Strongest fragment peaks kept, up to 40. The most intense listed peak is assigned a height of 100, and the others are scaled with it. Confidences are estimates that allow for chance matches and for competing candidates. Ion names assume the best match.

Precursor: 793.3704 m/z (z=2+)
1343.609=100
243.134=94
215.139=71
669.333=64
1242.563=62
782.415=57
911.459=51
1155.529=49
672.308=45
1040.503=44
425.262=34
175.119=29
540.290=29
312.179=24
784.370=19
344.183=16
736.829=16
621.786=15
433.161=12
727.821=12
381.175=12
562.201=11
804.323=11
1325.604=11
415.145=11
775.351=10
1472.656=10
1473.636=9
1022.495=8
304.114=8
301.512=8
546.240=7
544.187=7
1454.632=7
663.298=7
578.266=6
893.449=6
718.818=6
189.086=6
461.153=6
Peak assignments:
y11	1343.61
b2	243.13
a2	215.14
y5	669.33
y10	1242.56
y6	782.42
y7	911.46
y9	1155.53
y11²⁺	672.31
y8	1040.50
y3	425.26
y1	175.12
y4	540.29
y2	312.18
parent-H2O²⁺	784.37
b3	344.18
y12²⁺	736.83
y10²⁺	621.79
y12-H2O²⁺	727.82
b7	804.32
y11-H2O	1325.60
y12	1472.66
y8-H2O	1022.50
int. TSD	304.11
b5	546.24
y12-H2O	1454.63
y11-H2O²⁺	663.30
y9²⁺	578.27
y7-H2O	893.45
int. TS	189.09
int. SDEE	461.15
Peptide matches:
- IETSDEEIEDLHR 99%
Modifications: none; Molecular formula: C65H104N18O28; Theoretical neutral mass: 1584.7267 Da; Precursor mass error: -0.3 ppm; Share of listed intensity explained: 91%; Bonds covered: 12 of 12; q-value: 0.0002; Protein match: Epoxide hydrolase 1 (EPHX1L, E1C7F4); Neutral mass: 1584.726 Da

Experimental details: Sample conditions: organism: Gallus gallus; fraction: high-pH fraction 7. Cleavage enzyme: trypsin. Acquisition details: instrument Q Exactive, fragmentation HCD.